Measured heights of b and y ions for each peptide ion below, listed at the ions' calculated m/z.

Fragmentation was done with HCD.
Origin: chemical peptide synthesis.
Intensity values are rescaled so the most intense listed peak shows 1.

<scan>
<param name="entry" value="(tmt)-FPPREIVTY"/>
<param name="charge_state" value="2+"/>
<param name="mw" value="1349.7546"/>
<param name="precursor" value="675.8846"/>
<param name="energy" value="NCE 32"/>
<mz_values>182.081 283.129 377.239 428.748 474.291 485.290 534.824 571.344 585.348 877.478 974.531 1068.640</mz_values>
<intensity_values>0.09 0.13 0.52 0.09 0.04 0.09 0.13 0.09 0.17 0.04 1.00 0.09</intensity_values>
<ion>"y1+" "y2+" "b1+" "b5++" "b2+" "b6++" "b7++" "b3+" "b8++" "y7+" "y8+" "b7+"</ion>
</scan>

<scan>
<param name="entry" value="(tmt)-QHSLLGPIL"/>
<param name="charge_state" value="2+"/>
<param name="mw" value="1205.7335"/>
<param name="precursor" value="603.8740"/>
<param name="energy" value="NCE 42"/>
<mz_values>132.102 245.186 342.239 348.206 358.229 399.260 404.748 433.258 481.785 495.288 538.327 582.320 695.404 808.488 865.509</mz_values>
<intensity_values>0.02 0.09 0.09 0.34 0.45 0.03 0.08 0.17 0.05 0.49 0.02 1.00 0.43 0.15 0.25</intensity_values>
<ion>"y1+" "y2+" "y3+" "b4++" "b1+" "y4+" "b5++" "b6++" "b7++" "b2+" "b8++" "b3+" "b4+" "b5+" "b6+"</ion>
</scan>

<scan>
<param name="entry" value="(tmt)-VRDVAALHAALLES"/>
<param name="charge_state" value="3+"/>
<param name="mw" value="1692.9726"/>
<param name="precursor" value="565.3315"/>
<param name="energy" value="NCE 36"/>
<mz_values>106.050 235.092 300.687 421.258 477.800 546.330 581.848 617.367 673.909 841.509 954.593</mz_values>
<intensity_values>0.08 0.05 0.05 0.08 0.68 0.75 0.68 1.00 0.23 0.03 0.12</intensity_values>
<ion>"y1+" "y2+" "b3++" "b6++" "b7++" "b8++" "b9++" "b10++" "b11++" "b6+" "b7+"</ion>
</scan>

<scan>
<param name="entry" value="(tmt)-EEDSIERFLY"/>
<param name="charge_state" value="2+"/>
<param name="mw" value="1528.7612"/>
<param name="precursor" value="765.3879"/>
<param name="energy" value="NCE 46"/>
<mz_values>182.081 295.165 359.213 488.255 544.775 598.335 603.282 690.314 727.377 803.398 840.461 927.493 932.441 1042.520 1171.563</mz_values>
<intensity_values>0.05 0.04 0.22 0.17 0.06 0.16 1.00 0.90 0.04 0.27 0.03 0.22 0.22 0.05 0.03</intensity_values>
<ion>"y1+" "y2+" "b1+" "b2+" "b7++" "y4+" "b3+" "b4+" "y5+" "b5+" "y6+" "y7+" "b6+" "y8+" "y9+"</ion>
</scan>

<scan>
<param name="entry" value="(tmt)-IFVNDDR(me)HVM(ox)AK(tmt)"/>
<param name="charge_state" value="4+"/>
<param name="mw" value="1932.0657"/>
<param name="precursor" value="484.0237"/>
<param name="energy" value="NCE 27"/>
<mz_values>297.678 334.202 343.254 347.212 372.545 376.276 414.226 447.249 447.313 448.901 481.924 490.323 496.261 500.800 519.940 530.947 552.306 558.313 589.391 594.348 615.827 620.835 670.370 672.848 818.461 933.488</mz_values>
<intensity_values>0.16 0.24 0.13 0.25 1.00 0.18 0.13 0.19 0.59 0.10 0.04 0.47 0.40 0.05 0.04 0.04 0.10 0.08 0.15 0.28 0.19 0.86 0.18 0.25 0.31 0.05</intensity_values>
<ion>"y3++" "y6+++" "b1+" "y4++" "y7+++" "y1+" "b8+++" "b9+++" "y2+" "y9+++" "y10+++" "b2+" "b10+++" "y6++" "b11+++" "y11+++" "b7++" "y7++" "b3+" "y3+" "y8++" "b8++" "b9++" "y9++" "b5+" "b6+"</ion>
</scan>

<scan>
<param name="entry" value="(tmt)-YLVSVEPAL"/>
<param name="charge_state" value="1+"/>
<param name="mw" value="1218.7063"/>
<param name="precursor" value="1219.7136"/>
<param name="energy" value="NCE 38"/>
<mz_values>203.139 300.192 393.234 506.318 605.386 692.418 791.486 920.529</mz_values>
<intensity_values>0.04 0.08 0.97 1.00 0.63 0.74 0.14 0.13</intensity_values>
<ion>"y2+" "y3+" "b1+" "b2+" "b3+" "b4+" "b5+" "b6+"</ion>
</scan>

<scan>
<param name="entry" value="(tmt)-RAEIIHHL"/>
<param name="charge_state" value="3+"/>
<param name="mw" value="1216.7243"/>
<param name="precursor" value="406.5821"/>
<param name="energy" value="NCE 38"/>
<mz_values>132.102 193.639 229.158 269.161 293.679 350.221 386.271 406.763 457.308 475.293 519.304 586.351 699.435 812.519 949.578</mz_values>
<intensity_values>0.06 0.06 0.03 0.59 1.00 0.52 0.09 0.60 0.04 0.41 0.02 0.62 0.69 0.70 0.06</intensity_values>
<ion>"y1+" "b1++" "b2++" "y2+" "b3++" "b4++" "b1+" "b5++" "b2+" "b6++" "y4+" "b3+" "b4+" "b5+" "b6+"</ion>
</scan>

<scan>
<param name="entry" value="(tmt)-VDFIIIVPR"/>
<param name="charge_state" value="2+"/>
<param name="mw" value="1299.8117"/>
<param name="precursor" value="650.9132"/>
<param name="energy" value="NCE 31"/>
<mz_values>175.119 272.172 329.239 444.266 591.334 597.408 704.418 817.502 857.561 930.586 972.588 1029.655</mz_values>
<intensity_values>0.20 0.40 0.40 1.00 0.20 0.20 0.40 0.80 0.80 0.80 0.60 0.60</intensity_values>
<ion>"y1+" "y2+" "b1+" "b2+" "b3+" "y5+" "b4+" "b5+" "y7+" "b6+" "y8+" "b7+"</ion>
</scan>

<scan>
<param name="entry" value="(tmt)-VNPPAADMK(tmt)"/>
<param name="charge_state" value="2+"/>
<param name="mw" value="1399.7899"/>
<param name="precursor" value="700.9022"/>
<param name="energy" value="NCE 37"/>
<mz_values>329.239 376.276 431.239 443.282 479.765 507.316 540.334 622.343 637.387 693.380 708.424 764.417 779.461 861.470 894.488 958.523 1025.529 1072.566</mz_values>
<intensity_values>0.71 0.53 0.10 1.00 0.37 0.82 0.12 0.22 0.05 0.19 0.06 0.14 0.04 0.48 0.23 0.86 0.04 0.27</intensity_values>
<ion>"b1+" "y1+" "y6++" "b2+" "y7++" "y2+" "b3+" "y3+" "b4+" "y4+" "b5+" "y5+" "b6+" "y6+" "b7+" "y7+" "b8+" "y8+"</ion>
</scan>

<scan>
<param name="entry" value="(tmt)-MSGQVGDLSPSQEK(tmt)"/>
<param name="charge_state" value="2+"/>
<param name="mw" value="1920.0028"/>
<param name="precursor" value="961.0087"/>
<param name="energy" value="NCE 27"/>
<mz_values>361.211 376.276 633.323 732.391 817.462 904.440 1017.578 1104.556 1189.626</mz_values>
<intensity_values>0.25 0.50 0.25 0.50 0.75 1.00 0.75 0.25 0.25</intensity_values>
<ion>"b1+" "y1+" "b4+" "b5+" "y5+" "b7+" "y7+" "b9+" "y9+"</ion>
</scan>

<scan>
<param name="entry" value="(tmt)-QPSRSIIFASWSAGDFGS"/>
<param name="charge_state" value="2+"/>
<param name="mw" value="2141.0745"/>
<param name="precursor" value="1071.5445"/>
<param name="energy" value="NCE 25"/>
<mz_values>310.140 358.229 482.188 553.225 615.364 640.257 658.880 751.919 795.435 826.337 830.954 859.465 892.934 898.531 913.369 916.978 984.406 990.512 1011.615 1019.023 1131.474 1158.683 1229.720 1316.752 1502.832 1784.860</mz_values>
<intensity_values>0.03 0.30 0.02 0.06 0.02 0.10 0.04 0.06 0.12 0.05 0.16 0.09 0.03 0.04 0.03 1.00 0.01 0.33 0.09 0.27 0.03 0.07 0.06 0.04 0.02 0.02</intensity_values>
<ion>"y3+" "b1+" "y5+" "y6+" "b9++" "y7+" "b10++" "b11++" "b12++" "y8+" "b13++" "b14++" "y17++" "b6+" "y9+" "b15++" "y10+" "b16++" "b7+" "b17++" "y11+" "b8+" "b9+" "b10+" "b11+" "y17+"</ion>
</scan>

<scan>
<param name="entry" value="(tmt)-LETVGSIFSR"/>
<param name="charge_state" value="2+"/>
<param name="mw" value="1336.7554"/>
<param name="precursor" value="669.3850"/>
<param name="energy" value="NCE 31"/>
<mz_values>175.119 262.151 343.254 409.219 472.297 522.303 573.345 609.336 666.357 672.413 729.434 765.425 816.466 866.473 929.551 995.516 1076.619 1163.651</mz_values>
<intensity_values>0.65 0.11 0.71 0.09 0.74 0.04 0.35 0.04 0.43 0.34 0.21 0.26 0.57 0.76 0.73 1.00 0.38 0.37</intensity_values>
<ion>"y1+" "y2+" "b1+" "y3+" "b2+" "y4+" "b3+" "y5+" "y6+" "b4+" "b5+" "y7+" "b6+" "y8+" "b7+" "y9+" "b8+" "b9+"</ion>
</scan>

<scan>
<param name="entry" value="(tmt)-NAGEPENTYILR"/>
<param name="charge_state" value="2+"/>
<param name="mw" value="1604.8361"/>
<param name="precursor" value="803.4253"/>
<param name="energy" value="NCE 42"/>
<mz_values>175.119 288.203 344.213 401.287 415.250 472.272 564.350 601.314 665.398 698.367 779.441 827.410 908.484 941.453 1005.536 1042.500 1134.579 1191.600 1205.564 1262.638 1431.732</mz_values>
<intensity_values>0.75 0.11 0.59 0.09 0.24 0.32 0.09 1.00 0.09 0.03 0.19 0.22 0.02 0.14 0.37 0.09 0.02 0.05 0.02 0.03 0.02</intensity_values>
<ion>"y1+" "y2+" "b1+" "y3+" "b2+" "b3+" "y4+" "b4+" "y5+" "b5+" "y6+" "b6+" "y7+" "b7+" "y8+" "b8+" "y9+" "y10+" "b9+" "y11+" "b11+"</ion>
</scan>

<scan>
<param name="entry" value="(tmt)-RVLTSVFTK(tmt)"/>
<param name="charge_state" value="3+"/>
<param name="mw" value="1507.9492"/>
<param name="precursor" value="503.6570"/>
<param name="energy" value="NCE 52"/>
<mz_values>193.639 243.174 299.716 350.239 362.234 376.276 386.271 393.755 456.274 477.323 485.340 516.824 598.424 624.392 699.471 786.503 885.572</mz_values>
<intensity_values>0.76 0.11 0.10 0.13 0.04 1.00 0.58 0.25 0.02 0.96 0.12 0.02 0.06 0.33 0.08 0.18 0.03</intensity_values>
<ion>"b1++" "b2++" "b3++" "b4++" "y4++" "y1+" "b1+" "b5++" "y6++" "y2+" "b2+" "b7++" "b3+" "y3+" "b4+" "b5+" "b6+"</ion>
</scan>